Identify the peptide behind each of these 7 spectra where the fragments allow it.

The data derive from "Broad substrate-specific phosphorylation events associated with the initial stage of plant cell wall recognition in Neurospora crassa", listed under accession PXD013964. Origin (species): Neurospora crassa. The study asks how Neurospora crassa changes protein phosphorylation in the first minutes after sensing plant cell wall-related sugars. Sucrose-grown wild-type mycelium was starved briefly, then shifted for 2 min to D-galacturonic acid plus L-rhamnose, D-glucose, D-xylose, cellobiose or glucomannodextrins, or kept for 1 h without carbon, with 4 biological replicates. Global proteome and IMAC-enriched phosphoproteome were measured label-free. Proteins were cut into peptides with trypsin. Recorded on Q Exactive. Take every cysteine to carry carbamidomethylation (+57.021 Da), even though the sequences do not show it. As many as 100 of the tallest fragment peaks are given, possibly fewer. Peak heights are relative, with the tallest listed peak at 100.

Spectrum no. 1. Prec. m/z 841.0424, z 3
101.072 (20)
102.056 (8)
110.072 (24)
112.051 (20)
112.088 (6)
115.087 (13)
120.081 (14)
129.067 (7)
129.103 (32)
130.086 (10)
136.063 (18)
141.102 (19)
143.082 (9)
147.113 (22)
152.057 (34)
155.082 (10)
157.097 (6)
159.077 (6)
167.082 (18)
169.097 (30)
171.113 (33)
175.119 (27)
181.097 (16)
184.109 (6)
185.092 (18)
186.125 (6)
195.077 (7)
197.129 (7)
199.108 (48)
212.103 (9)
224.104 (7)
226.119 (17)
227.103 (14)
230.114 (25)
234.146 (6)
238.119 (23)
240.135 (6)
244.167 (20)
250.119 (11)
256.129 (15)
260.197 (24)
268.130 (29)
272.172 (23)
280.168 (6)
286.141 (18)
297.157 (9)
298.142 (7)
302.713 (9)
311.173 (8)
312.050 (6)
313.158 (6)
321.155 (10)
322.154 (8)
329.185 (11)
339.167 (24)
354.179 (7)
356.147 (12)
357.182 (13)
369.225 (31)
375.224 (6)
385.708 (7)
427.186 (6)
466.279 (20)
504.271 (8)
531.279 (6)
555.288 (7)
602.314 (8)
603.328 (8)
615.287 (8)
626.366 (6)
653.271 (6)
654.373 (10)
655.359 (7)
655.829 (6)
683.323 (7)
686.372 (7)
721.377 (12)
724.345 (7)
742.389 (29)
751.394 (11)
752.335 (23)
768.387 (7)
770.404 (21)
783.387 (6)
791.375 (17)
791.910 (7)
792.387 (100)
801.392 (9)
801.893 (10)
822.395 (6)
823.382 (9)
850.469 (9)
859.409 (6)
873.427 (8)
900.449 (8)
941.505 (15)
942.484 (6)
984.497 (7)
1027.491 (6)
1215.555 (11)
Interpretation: TPSAPAPAQHNELS(ph)PSAT(ph)VEDLK isolated at M+1 (prob. 50%); or TPSAPAPAQHNELS(ph)PS(ph)ATVEDLK isolated at M+1 (prob. 40%)
Localization is not certain.
Peak assignments (top candidate): 147.113 (y1), 260.197 (y2), 375.224 (y3), 504.271 (y4), 603.328 (y5), 199.108 (b2), 286.141 (b3), 357.182 (b4), 129.103 (y1-H2O), 130.086 (y1-NH3), 686.372 (y6-H3PO4), 941.505 (y9-H3PO4), 181.097 (b2-H2O), 268.130 (b3-H2O), 339.167 (b4-H2O), 171.113 (a2), 329.185 (a4), 238.119 (internal PSA-H2O), 240.135 (internal APA), 256.129 (internal PSA), 297.157 (internal PAQ), 101.072 (imm. Q), 102.056 (imm. E), 110.072 (imm. H)

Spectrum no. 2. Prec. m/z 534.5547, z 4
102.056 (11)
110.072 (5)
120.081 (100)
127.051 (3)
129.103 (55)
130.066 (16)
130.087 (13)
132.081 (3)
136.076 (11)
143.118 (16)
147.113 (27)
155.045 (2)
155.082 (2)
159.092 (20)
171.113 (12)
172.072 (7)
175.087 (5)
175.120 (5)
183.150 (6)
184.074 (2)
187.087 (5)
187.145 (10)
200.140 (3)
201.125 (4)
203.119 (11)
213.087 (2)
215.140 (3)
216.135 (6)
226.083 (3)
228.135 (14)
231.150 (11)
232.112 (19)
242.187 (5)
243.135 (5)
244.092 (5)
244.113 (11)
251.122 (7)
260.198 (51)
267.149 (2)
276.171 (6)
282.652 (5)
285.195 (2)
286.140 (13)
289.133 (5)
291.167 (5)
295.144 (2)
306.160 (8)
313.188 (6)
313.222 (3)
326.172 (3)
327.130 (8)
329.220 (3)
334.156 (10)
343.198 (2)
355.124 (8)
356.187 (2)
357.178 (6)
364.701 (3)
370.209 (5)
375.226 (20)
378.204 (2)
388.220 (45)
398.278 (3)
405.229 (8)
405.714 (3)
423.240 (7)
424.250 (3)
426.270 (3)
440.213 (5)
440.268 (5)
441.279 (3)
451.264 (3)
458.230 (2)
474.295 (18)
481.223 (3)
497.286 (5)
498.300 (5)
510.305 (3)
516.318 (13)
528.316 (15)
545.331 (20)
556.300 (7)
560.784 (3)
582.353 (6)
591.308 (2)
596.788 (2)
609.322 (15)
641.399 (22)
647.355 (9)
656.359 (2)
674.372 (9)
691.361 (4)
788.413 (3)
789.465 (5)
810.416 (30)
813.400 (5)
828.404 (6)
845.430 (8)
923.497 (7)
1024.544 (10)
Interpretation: SKLAAGILGGLETIYMKPGSK isolated at M+1 (prob. 99%)
Peak assignments: 147.113 (y1), 291.167 (y3), 388.220 (y4), 516.318 (y5), 647.355 (y6), 810.416 (y7), 405.714 (y7(2+)), 923.497 (y8), 1024.544 (y9), 216.135 (b2), 329.220 (b3), 528.316 (b6), 641.399 (b7), 129.103 (y1-H2O), 130.087 (y1-NH3), 370.209 (y4-H2O), 498.300 (y5-H2O), 510.305 (b6-H2O), 228.135 (internal LGG), 313.188 (internal LAAG), 313.222 (internal KLA), 357.178 (internal GGLE), 378.204 (internal TIY), 102.056 (imm. E), 136.076 (imm. Y)

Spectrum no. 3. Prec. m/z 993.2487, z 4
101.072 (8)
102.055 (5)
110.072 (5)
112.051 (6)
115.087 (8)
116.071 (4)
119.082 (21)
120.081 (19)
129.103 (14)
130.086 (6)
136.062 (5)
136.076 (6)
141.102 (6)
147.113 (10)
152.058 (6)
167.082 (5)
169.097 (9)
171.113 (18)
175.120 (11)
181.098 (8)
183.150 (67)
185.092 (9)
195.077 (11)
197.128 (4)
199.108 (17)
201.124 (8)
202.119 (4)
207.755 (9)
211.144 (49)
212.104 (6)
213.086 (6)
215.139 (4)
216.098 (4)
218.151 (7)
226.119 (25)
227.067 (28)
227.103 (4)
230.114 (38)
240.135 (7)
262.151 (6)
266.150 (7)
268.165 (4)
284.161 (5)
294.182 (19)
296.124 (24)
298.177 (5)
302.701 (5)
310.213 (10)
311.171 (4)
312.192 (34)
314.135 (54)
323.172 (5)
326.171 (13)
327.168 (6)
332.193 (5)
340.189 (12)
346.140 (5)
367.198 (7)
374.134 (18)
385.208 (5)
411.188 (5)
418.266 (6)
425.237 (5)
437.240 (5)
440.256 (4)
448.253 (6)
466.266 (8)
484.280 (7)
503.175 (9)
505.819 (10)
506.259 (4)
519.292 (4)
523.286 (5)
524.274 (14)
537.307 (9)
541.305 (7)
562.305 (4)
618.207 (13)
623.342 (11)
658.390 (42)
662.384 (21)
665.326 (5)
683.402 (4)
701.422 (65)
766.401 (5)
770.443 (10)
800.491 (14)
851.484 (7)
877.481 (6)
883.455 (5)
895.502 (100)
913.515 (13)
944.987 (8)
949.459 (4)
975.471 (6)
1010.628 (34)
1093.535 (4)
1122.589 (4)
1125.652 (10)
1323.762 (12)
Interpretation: TQPLTPQPAAAEPTS(ph)RSTT(ph)PLEPIPTDPIVPSVTVAK isolated at M+2 (prob. 15%); or TQPLTPQPAAAEPTSRS(ph)TT(ph)PLEPIPTDPIVPSVTVAK isolated at M+2 (prob. 15%); or TQPLTPQPAAAEPT(ph)SRSTT(ph)PLEPIPTDPIVPSVTVAK isolated at M+2 (prob. 10%); or TQPLTPQPAAAEPTSRST(ph)T(ph)PLEPIPTDPIVPSVTVAK isolated at M+2 (prob. 10%); or something unlisted (prob. 50%)
Localization is not certain.
Peak assignments (top candidate): 147.113 (y1), 218.151 (y2), 418.266 (y4), 701.422 (y7), 800.491 (y8), 1010.628 (y10), 505.819 (y10(2+)), 1125.652 (y11), 1323.762 (y13), 662.384 (y13(2+)), 230.114 (b2), 327.168 (b3), 440.256 (b4), 541.305 (b5), 766.401 (b7), 129.103 (y1-H2O), 130.086 (y1-NH3), 201.124 (y2-NH3), 683.402 (y7-H2O), 212.104 (b2-H2O), 213.086 (b2-NH3), 523.286 (b5-H2O), 524.274 (b5-NH3), 202.119 (a2), 240.135 (internal PAA), 266.150 (internal VPS-H2O), 284.161 (internal VPS), 294.182 (internal PLT-H2O), 296.124 (internal PTD-H2O), 310.213 (internal PIV), 311.171 (internal PAAA), 312.192 (internal PLT), 314.135 (internal PTD), 323.172 (internal PQP), 326.171 (internal DPI), 340.189 (internal PLE), 385.208 (internal PSVT), 411.188 (internal PTDP), 437.240 (internal PLEP), 484.280 (internal PSVTV), 537.307 (internal PLTPQ), 623.342 (internal PTDPIV), 101.072 (imm. Q), 102.055 (imm. E)

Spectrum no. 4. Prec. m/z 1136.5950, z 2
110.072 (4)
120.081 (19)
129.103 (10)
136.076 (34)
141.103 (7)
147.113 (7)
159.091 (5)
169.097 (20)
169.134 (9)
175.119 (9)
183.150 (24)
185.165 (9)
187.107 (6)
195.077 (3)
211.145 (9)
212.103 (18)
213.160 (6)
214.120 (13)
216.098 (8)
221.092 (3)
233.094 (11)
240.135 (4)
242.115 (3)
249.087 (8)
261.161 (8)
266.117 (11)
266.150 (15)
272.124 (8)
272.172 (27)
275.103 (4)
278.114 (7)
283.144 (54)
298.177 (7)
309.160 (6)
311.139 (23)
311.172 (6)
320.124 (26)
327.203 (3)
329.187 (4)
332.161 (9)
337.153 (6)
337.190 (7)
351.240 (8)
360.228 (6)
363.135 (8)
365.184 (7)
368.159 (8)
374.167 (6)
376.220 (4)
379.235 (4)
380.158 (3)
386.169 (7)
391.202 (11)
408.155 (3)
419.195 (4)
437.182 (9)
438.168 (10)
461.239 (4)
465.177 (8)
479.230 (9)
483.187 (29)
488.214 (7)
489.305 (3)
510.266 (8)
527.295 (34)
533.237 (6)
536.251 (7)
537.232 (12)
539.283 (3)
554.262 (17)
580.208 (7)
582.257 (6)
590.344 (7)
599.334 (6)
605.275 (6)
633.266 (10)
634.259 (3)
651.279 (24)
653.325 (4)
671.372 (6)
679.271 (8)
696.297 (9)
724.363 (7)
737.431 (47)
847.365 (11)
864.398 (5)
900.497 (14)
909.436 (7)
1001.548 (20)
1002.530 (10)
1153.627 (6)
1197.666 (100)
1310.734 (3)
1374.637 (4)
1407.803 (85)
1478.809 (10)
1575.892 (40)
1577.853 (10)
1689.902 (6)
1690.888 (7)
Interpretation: YFGDVNPAPIPVTYPIPTGPR isolated at M+1 (prob. 99%)
Peak assignments: 175.119 (y1), 272.172 (y2), 527.295 (y5), 737.431 (y7), 900.497 (y8), 1001.548 (y9), 1197.666 (y11), 599.334 (y11(2+)), 1310.734 (y12), 1407.803 (y13), 1575.892 (y15), 311.139 (b2), 368.159 (b3), 483.187 (b4), 582.257 (b5), 696.297 (b6), 864.398 (b8), 510.266 (y5-NH3), 465.177 (b4-H2O), 679.271 (b6-NH3), 847.365 (b8-NH3), 283.144 (a2), 554.262 (a5), 141.103 (internal PA-CO), 169.097 (internal PA), 183.150 (internal PI-CO), 211.145 (internal PI), 212.103 (internal NP), 214.120 (internal VN), 266.150 (internal PAP), 272.124 (internal GDV), 298.177 (internal PVT), 311.172 (internal VNP), 320.124 (internal FGD), 379.235 (internal PAPI), 386.169 (internal GDVN), 419.195 (internal FGDV), 461.239 (internal PVTY), 671.372 (internal PIPVTY), 120.081 (imm. F), 136.076 (imm. Y)

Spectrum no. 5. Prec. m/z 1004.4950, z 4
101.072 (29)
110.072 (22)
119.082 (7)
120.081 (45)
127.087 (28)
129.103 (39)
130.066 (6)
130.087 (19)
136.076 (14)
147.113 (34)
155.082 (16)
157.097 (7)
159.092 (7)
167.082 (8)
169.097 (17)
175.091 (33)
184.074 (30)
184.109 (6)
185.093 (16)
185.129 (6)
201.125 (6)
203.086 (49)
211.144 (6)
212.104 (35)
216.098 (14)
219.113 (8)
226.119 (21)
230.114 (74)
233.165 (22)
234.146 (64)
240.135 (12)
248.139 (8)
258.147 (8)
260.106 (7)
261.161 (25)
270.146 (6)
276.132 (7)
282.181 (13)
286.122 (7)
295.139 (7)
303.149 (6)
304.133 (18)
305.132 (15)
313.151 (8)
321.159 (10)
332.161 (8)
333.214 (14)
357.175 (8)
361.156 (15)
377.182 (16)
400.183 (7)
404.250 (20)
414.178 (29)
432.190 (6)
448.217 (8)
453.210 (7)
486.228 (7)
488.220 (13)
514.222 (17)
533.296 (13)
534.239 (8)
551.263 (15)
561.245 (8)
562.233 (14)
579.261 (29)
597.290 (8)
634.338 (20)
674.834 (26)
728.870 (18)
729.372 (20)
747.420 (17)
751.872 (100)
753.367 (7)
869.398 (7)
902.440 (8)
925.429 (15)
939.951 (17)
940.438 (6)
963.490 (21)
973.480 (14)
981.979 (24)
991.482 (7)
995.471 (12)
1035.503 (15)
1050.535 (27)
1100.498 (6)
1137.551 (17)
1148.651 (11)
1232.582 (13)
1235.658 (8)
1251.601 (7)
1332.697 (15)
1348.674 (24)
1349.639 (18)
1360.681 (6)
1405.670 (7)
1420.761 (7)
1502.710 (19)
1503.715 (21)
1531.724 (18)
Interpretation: AMTQFPSPQFDLALHLLSPSQSNPGPNSSSELTEAVSK isolated at M+2 (prob. 65%); or AMTQFPSPQFDLALHLLSPSQSN(deam)PGPNSSSELTEAVSK isolated at M+1 (prob. 15%); or AMTQFPSPQ(deam)FDLALHLLSPSQSNPGPNSSSELTEAVSK isolated at M+1 (prob. 5%); or something unlisted (prob. 15%)
Either deamidation, or the instrument picked a heavier isotope.
Peak assignments (top candidate): 147.113 (y1), 234.146 (y2), 333.214 (y3), 404.250 (y4), 533.296 (y5), 634.338 (y6), 747.420 (y7), 963.490 (y9), 1050.535 (y10), 1137.551 (y11), 1251.601 (y12), 1348.674 (y13), 674.834 (y13(2+)), 1405.670 (y14), 1502.710 (y15), 751.872 (y15(2+)), 203.086 (b2), 304.133 (b3), 432.190 (b4), 579.261 (b5), 129.103 (y1-H2O), 130.087 (y1-NH3), 258.147 (y5-H2O(2+)), 286.122 (b3-H2O), 414.178 (b4-H2O), 561.245 (b5-H2O), 562.233 (b5-NH3), 175.091 (a2), 551.263 (a5), 127.087 (internal PG-CO), 155.082 (internal PG), 157.097 (internal PS-CO), 167.082 (internal PS-H2O), 184.109 (internal NP-CO), 185.093 (internal PS), 185.129 (internal LA), 201.125 (internal LS), 212.104 (internal NP), 216.098 (internal SQ), 226.119 (internal PQ), 230.114 (internal TQ), 248.139 (internal QF-CO), 276.132 (internal QF), 295.139 (internal SPQ-H2O), 313.151 (internal SPQ), 332.161 (internal FPS), 361.156 (internal MTQ), 377.182 (internal TQF), 400.183 (internal SPSQ), 453.210 (internal PGPNS), 101.072 (imm. Q), 110.072 (imm. H), 120.081 (imm. F), 1503.715 (y15+i)

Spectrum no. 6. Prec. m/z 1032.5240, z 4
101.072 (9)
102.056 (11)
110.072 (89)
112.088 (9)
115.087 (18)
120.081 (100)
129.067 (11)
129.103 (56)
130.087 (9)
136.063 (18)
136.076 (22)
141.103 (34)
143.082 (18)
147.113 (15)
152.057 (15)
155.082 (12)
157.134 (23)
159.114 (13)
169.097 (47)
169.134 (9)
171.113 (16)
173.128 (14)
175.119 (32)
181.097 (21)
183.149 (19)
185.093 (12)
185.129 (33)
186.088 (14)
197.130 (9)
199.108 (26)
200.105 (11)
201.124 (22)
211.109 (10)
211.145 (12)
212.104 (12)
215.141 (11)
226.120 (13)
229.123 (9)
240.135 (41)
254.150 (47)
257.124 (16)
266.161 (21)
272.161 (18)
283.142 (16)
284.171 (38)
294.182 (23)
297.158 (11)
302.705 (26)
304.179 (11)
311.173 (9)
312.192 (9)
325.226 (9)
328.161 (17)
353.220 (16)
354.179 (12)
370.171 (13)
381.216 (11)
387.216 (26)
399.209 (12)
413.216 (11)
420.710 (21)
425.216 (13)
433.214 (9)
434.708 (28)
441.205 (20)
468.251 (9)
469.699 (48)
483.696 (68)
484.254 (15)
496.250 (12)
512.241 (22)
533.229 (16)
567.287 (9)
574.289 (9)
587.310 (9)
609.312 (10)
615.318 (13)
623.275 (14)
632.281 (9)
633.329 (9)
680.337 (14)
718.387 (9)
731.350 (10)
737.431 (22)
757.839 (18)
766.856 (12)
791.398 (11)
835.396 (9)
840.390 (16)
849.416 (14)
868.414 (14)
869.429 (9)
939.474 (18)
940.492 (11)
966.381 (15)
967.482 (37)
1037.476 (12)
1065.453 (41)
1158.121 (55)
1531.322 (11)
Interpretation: RFT(ph)AESGHVPTLSSFIPGSQRPPEPIEFAATPAATLHK isolated at M+2 (prob. 65%); or RFTAES(ph)GHVPTLSSFIPGSQRPPEPIEFAATPAATLHK isolated at M+2 (prob. 25%)
Localization is not certain.
Peak assignments (top candidate): 147.113 (y1), 284.171 (y2), 737.431 (y7), 1158.121 (y22(2+)), 304.179 (b2), 966.381 (b8), 483.696 (b8(2+)), 1065.453 (b9), 533.229 (b9(2+)), 632.281 (b11(2+)), 129.103 (y1-H2O), 130.087 (y1-NH3), 266.161 (y2-H2O), 387.216 (b3-H3PO4), 731.350 (b7-H3PO4), 868.414 (b8-H3PO4), 434.708 (b8-H3PO4(2+)), 967.482 (b9-H3PO4), 623.275 (b11-H2O(2+)), 766.856 (b14-H2O(2+)), 840.390 (b15-H2O(2+)), 240.135 (internal PAA), 294.182 (internal PTL-H2O), 312.192 (internal PTL), 370.171 (internal PGSQ), 633.329 (internal PTLSSF), 101.072 (imm. Q), 102.056 (imm. E), 110.072 (imm. H), 112.088 (imm. R-NH3), 120.081 (imm. F)

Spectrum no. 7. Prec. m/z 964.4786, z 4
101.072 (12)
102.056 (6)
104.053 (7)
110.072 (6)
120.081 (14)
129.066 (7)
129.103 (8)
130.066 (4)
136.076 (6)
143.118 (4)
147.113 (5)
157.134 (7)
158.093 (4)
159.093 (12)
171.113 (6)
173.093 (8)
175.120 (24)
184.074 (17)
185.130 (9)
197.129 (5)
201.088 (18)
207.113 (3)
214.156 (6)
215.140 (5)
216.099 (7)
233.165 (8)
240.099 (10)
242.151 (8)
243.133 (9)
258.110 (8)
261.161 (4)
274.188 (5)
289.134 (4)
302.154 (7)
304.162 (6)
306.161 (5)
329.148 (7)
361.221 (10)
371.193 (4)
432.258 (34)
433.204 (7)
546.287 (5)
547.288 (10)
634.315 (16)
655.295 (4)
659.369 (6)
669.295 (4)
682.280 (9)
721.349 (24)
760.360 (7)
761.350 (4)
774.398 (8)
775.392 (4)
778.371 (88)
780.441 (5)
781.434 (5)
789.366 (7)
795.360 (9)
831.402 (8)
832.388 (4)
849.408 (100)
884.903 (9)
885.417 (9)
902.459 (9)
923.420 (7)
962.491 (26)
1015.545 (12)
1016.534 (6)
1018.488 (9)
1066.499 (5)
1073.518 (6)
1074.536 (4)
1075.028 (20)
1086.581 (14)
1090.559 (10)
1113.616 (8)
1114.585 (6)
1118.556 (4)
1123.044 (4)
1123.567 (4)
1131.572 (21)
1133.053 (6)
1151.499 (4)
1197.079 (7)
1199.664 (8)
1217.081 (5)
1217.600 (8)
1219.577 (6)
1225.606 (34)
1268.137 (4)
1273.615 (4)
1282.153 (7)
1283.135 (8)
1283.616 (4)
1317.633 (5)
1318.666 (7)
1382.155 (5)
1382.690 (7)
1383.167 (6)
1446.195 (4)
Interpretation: SQAEEHLQNNWTSSRPGLLLMGLAEQIAGSSDASVR isolated at M+2 (prob. 99%)
Peak assignments: 175.120 (y1), 274.188 (y2), 361.221 (y3), 432.258 (y4), 547.288 (y5), 634.315 (y6), 721.349 (y7), 778.371 (y8), 849.408 (y9), 962.491 (y10), 1090.559 (y11), 1219.577 (y12), 216.099 (b2), 682.280 (b6), 795.360 (b7), 923.420 (b8), 1151.499 (b10), 669.295 (b11(2+)), 884.903 (b15(2+)), 1018.488 (b18(2+)), 1075.028 (b19(2+)), 1131.572 (b20(2+)), 1197.079 (b21(2+)), 1225.606 (b22(2+)), 1282.153 (b23(2+)), 1317.633 (b24(2+)), 1382.155 (b25(2+)), 1446.195 (b26(2+)), 158.093 (y1-NH3), 760.360 (y8-H2O), 761.350 (y8-NH3), 831.402 (y9-H2O), 832.388 (y9-NH3), 1073.518 (y11-NH3), 1273.615 (y13-NH3), 1066.499 (b19-NH3(2+)), 1123.044 (b20-NH3(2+)), 1217.081 (b22-NH3(2+)), 129.066 (internal AG), 143.118 (internal GL-CO), 157.134 (internal LA-CO), 171.113 (internal GL), 173.093 (internal AE-CO), 185.130 (internal LA), 201.088 (internal AE), 214.156 (internal LQ-CO), 240.099 (internal EQ-H2O), 242.151 (internal LQ), 258.110 (internal EQ), 302.154 (internal LMG), 329.148 (internal QAE), 371.193 (internal EQI), 101.072 (imm. Q), 102.056 (imm. E), 104.053 (imm. M), 110.072 (imm. H), 159.093 (imm. W)